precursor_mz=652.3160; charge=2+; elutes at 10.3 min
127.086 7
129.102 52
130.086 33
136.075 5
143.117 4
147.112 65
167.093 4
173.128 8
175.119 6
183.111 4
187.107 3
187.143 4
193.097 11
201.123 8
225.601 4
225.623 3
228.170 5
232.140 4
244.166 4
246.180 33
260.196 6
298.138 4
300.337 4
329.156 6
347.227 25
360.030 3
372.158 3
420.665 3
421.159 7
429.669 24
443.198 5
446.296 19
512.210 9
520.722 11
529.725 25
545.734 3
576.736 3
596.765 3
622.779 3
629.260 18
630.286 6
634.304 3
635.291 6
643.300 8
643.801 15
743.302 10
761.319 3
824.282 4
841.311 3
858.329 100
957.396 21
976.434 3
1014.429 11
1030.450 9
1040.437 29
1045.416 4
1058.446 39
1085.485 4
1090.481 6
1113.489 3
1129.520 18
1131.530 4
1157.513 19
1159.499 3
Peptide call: [Carbamidomethyl]-RDNGENDVTVK (confidence 0.35) or RD[Carbamidomethyl]NGENDVTVK (confidence 0.35)
Measured neutral mass: 1302.617 Da
Peak labels (top candidate): y(1)-H2O 129.10, y(1)-NH3 130.09, y(1) 147.11, int(VT-CO) 173.13, int(VT-H2O) 183.11, int(VT) 201.12, y(2)-H2O 228.17, y(2) 246.18, b(2) 329.16, y(3) 347.23, b(6)(2+) 372.16, b(7)-H2O(2+) 420.67, b(7)-NH3(2+) 421.16, b(7)(2+) 429.67, b(3) 443.20, y(4) 446.30, b(9)-H2O(2+) 520.72, b(9)(2+) 529.73, b(5) 629.26, precursor-NH3(2+) 643.80, b(6) 743.30, b(7)-NH3 841.31, b(7) 858.33, b(8) 957.40, a(9) 1030.45, b(9)-H2O 1040.44, b(9) 1058.45, a(10) 1129.52, b(10) 1157.51

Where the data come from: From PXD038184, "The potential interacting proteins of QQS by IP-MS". In terms of species, the sample is from Arabidopsis thaliana. Recorded for this sample: material: anthers; time: flower stage 12-15; extract: immunoprecipitate. The peptides result from digestion with trypsin. Instrument: LTQ; fragmentation: HCD.